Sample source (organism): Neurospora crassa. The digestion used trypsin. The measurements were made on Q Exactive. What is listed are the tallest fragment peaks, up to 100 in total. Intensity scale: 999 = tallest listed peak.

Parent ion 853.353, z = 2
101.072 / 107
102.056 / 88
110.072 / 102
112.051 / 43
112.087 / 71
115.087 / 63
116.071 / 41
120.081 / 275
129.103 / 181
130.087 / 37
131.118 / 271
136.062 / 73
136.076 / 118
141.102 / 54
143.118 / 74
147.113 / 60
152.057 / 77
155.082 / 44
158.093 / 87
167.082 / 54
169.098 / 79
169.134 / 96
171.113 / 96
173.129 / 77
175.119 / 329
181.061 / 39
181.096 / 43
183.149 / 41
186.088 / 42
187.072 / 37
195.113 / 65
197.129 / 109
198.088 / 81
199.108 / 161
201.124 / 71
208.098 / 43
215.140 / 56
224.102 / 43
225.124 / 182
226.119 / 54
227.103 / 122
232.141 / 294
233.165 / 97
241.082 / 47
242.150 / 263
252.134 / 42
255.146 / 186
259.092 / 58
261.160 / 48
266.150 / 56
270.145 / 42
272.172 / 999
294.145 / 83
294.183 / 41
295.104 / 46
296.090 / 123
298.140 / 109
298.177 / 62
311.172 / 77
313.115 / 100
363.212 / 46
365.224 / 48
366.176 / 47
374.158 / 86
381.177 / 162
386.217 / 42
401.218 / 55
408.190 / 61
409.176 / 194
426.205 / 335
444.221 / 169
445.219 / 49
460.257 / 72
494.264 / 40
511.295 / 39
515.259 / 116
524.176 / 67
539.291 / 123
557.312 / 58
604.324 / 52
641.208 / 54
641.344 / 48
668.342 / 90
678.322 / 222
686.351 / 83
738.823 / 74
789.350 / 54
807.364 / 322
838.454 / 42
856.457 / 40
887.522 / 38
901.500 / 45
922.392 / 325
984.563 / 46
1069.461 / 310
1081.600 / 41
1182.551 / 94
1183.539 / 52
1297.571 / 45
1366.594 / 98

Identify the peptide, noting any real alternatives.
{"IQS(ph)DLFDEYNEPR": 0.90}

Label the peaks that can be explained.
175.119,y1
272.172,y2
401.218,y3
515.259,y4
678.322,y5
807.364,y6
922.392,y7
1069.461,y8
1182.551,y9
1297.571,y10
242.150,b2
524.176,b4
158.093,y1-NH3
255.146,y2-NH3
789.350,y6-H2O
1366.594,y11-H3PO4
225.124,b2-NH3
311.172,b3-H3PO4
686.351,b6-H3PO4
199.108,internal-EP-CO
227.103,internal-EP
233.165,internal-LF-CO
261.160,internal-LF
101.072,immonium Q
102.056,immonium E
112.087,immonium R-NH3
120.081,immonium F
136.076,immonium Y

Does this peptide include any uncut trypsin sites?
Missed sites: 0.

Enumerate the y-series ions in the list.
y1, y2, y3, y4, y5, y6, y7, y8, y9 and y10.

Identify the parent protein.
Chromo domain-containing protein (NCU08362, V5IQU3), residues 17 to 29.

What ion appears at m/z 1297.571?
Peak at m/z 1297.571, assigned y10: the last 10 residues (DLFDEYNEPR), charge 1+.